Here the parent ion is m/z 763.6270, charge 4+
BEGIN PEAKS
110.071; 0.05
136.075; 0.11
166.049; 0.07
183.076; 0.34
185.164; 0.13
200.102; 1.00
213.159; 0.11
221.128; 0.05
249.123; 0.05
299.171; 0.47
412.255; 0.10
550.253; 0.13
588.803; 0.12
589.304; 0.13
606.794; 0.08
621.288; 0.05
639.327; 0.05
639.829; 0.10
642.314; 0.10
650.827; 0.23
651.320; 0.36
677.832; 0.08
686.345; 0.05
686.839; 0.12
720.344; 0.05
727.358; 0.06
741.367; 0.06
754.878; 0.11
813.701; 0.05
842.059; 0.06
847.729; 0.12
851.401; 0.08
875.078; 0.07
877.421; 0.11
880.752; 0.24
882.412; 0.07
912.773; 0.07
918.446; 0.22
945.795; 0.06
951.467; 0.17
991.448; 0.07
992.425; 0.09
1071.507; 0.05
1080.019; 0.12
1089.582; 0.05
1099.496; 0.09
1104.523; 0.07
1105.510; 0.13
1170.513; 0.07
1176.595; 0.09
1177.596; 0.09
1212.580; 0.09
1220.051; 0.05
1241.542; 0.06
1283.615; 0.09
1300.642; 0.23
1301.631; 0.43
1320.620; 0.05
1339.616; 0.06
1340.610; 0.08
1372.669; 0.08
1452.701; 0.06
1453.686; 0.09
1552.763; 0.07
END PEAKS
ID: AQVIVMNHPGQIGNGYAPVLDC[Nethylmaleimide]HTAHIA
Match confidence: 0.90
Alternative assignments: none found
Calculated monoisotopic mass: 3050.4855 Da; Error: -2.2 ppm; Bonds covered: 10 of 27; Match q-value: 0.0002; Termini: one end was not made by the enzyme; Order not fixed by the main ion series: A1-Q2, M6-H8, P9-I12, G13-Y16, P18-V19, D21-A28
Fragment assignments: [(110.071, "imm(H)"), (136.075, "imm(Y)"), (183.076, "b2-NH3"), (185.164, "internal VI-CO"), (200.102, "b2"), (213.159, "internal VI"), (299.171, "b3"), (412.255, "b4"), (642.314, "y11-H2O^2"), (651.320, "y11^2"), (677.832, "y12-H2O^2"), (686.839, "y12^2"), (720.344, "y20^3"), (847.729, "y23^3"), (880.752, "y24^3"), (882.412, "y16^2"), (918.446, "y25^3"), (951.467, "y26^3"), (992.425, "y8"), (1071.507, "y20-NH3^2"), (1080.019, "y20^2"), (1105.510, "y9"), (1283.615, "y11-H2O"), (1301.631, "y11"), (1320.620, "y24^2"), (1372.669, "y12")]

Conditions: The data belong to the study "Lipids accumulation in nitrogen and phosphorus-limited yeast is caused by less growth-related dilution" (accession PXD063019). The study's record names Yarrowia lipolytica and Rhodotorula toruloides. Sample conditions: strain: IFO0880; material: cells; method: label-free data-dependent acquisition, Orbitrap Fusion Lumos. Protein digestion was performed with trypsin. Fragmentation method: HCD.